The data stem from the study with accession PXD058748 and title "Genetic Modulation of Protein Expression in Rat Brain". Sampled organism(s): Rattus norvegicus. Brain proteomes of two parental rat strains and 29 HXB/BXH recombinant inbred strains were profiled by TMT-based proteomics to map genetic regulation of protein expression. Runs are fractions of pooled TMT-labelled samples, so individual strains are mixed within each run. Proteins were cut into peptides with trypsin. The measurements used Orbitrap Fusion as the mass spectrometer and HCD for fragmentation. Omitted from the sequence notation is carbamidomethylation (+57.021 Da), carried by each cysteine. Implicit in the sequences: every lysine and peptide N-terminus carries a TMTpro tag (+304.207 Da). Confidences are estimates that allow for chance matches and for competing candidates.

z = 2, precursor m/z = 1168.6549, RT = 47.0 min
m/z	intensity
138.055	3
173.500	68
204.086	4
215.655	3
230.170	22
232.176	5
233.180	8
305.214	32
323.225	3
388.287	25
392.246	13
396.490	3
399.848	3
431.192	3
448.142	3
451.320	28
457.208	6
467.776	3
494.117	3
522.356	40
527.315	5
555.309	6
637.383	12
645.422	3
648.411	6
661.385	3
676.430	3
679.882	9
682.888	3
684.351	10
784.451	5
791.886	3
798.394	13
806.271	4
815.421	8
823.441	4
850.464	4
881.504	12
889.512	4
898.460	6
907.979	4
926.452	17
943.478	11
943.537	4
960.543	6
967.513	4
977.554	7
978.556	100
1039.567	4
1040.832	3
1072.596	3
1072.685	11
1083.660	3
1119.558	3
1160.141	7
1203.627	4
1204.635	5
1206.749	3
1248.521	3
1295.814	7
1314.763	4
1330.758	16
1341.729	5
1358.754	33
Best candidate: SYENQKPPFDAK
Certainty: 0.99
Intensity explained: 59%
Backbone bonds with an ion: 11 of 11
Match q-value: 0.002
Protein match: NADPH--cytochrome P450 reductase (Por, P00388)
Organism: Rattus norvegicus
Order taken from the database: none
Peak labels: 451.32 = y1, 522.36 = y2, 637.38 = y3, 784.45 = y4, 881.50 = y5, 978.56 = y6, 392.25 = b1, 555.31 = b2, 684.35 = b3, 798.39 = b4, 926.45 = b5, 1358.75 = b6, 679.88 = b6++, 850.46 = b9++, 907.98 = b10++, 960.54 = y6-H2O, 1341.73 = b6-NH3, 527.32 = a2, 898.46 = a5, 1330.76 = a6, 1160.14 = parent-NH3++, 431.19 = PFDA internal, 457.21 = PPFD internal, 305.21 = whole tag